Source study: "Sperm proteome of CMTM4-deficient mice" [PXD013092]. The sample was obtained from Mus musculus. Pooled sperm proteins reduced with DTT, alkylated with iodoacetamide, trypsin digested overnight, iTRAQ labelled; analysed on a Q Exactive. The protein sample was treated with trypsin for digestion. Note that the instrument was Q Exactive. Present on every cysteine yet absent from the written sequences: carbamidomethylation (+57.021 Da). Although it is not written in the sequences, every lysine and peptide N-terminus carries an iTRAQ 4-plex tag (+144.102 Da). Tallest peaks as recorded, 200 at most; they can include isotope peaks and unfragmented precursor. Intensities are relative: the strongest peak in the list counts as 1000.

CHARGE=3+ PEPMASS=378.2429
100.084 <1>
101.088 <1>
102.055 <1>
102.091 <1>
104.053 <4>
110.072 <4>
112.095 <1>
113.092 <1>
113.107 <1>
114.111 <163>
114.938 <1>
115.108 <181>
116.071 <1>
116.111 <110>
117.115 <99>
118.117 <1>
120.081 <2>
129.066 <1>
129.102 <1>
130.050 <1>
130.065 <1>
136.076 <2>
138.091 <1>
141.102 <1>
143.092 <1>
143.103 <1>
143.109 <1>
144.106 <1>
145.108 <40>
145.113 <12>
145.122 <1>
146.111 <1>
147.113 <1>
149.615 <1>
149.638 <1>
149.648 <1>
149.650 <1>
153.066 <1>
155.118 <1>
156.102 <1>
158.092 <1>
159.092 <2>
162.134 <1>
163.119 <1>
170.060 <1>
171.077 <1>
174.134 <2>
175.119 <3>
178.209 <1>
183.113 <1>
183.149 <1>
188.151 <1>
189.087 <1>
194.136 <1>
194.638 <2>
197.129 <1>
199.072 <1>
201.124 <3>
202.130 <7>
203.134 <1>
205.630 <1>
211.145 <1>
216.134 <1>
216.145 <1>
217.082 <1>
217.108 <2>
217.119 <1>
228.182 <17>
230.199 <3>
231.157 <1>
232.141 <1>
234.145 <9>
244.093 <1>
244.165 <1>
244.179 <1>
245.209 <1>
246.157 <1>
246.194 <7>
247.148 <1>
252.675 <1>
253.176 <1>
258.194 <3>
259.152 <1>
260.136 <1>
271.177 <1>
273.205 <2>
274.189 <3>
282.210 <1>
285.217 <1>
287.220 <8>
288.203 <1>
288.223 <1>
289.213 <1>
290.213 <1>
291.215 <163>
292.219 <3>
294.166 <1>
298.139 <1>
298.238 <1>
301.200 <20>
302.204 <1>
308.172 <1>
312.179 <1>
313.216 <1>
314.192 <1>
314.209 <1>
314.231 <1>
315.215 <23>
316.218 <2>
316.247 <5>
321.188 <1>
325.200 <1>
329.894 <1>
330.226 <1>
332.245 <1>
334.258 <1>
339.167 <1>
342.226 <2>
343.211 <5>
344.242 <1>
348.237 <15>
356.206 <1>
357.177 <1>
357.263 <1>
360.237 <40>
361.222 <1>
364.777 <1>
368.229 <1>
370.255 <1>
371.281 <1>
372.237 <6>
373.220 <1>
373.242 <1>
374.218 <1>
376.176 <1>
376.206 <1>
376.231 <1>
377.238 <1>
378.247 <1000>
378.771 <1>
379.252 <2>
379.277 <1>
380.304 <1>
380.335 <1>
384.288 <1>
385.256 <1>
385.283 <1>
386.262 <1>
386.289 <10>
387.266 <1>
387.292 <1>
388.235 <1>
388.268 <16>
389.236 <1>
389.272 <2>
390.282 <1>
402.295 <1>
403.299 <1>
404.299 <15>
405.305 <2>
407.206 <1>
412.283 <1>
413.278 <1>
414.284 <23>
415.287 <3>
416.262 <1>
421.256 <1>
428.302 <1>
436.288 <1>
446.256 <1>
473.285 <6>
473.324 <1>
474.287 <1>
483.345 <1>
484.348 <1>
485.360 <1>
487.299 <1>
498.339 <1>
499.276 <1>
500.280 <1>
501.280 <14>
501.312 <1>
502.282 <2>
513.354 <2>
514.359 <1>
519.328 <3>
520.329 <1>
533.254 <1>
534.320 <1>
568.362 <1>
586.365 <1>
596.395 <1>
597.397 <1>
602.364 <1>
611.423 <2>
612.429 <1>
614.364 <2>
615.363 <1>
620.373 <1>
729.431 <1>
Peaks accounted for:
mz,ion
291.215,y1
404.299,y2
519.328,y3
620.373,y4
202.130,b1
315.215,b2
414.284,b3
513.354,b4
729.431,b6
273.205,y1-H2O
274.189,y1-NH3
501.312,y3-H2O
602.364,y4-H2O
596.395,b5-H2O
174.134,a1
287.220,a2
386.289,a3
485.360,a4
372.237,p-H2O 3+
378.247,p 3+
183.113,int VT-H2O
189.087,int TD-CO
199.072,int TD-H2O
201.124,int VT
217.082,int TD
413.278,int LVVT
145.108,tag ion
114.111,reporter ion
115.108,reporter ion
116.111,reporter ion
117.115,reporter ion
118.117,reporter ion 13C
146.111,tag ion 13C
203.134,b1 13C
288.223,a2 13C
292.219,y1 13C
316.218,b2 13C
387.292,a3 13C
405.305,y2 13C
415.287,b3 13C
514.359,b4 13C
520.329,y3 13C
597.397,b5-H2O 13C
Sequence: GLVVTDIK [confident]
Elemental formula: C46[13C]6H93N11[15N]2O14; Theoretical neutral mass: 1131.7107 Da; Mass error: -3.4 ppm; Share of listed intensity explained: 87%; Cleavages seen: 7 of 7; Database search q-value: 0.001; Taxon: Mus musculus; Neutral mass: 1131.707 Da; Order not shown by the fragments: none